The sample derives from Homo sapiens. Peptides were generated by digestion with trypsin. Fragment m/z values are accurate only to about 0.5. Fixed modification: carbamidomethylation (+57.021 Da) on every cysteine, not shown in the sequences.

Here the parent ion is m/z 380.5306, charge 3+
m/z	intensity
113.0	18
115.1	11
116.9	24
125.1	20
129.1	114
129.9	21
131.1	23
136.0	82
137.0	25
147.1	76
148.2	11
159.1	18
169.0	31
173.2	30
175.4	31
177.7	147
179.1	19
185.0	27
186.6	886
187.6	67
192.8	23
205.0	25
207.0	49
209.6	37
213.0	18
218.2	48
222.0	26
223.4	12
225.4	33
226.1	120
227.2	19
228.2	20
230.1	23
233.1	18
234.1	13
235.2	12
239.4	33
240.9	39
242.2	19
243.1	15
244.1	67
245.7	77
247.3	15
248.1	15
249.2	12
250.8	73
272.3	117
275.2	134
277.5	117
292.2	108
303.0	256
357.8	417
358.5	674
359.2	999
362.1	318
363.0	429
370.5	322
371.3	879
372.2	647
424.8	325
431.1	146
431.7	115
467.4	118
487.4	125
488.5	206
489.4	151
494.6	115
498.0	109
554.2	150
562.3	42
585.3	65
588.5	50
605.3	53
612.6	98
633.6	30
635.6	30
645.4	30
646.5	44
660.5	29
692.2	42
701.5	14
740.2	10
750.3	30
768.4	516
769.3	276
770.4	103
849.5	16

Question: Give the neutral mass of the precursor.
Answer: M = (m/z − 1.00728) × 3 = 1138.570 Da.

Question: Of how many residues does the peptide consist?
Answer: The peptide has 9 residues.

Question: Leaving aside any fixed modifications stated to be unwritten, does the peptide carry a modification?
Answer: Yes. Reportable: oxidation on M4.

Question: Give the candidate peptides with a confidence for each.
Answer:
#1 YKDM[Oxidation]VDPKK - 0.99

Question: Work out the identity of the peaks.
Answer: 129.1: y1-H2O; 136.0: immonium Y; 147.1: y1; 186.6: y3^2; 244.1: y4^2; 275.2: y2; 277.5: b4^2; 292.2: b2; 372.2: y3; 424.8: y7^2; 487.4: y4; 554.2: b4; 750.3: b6-H2O; 768.4: b6; 769.3: b6 iso1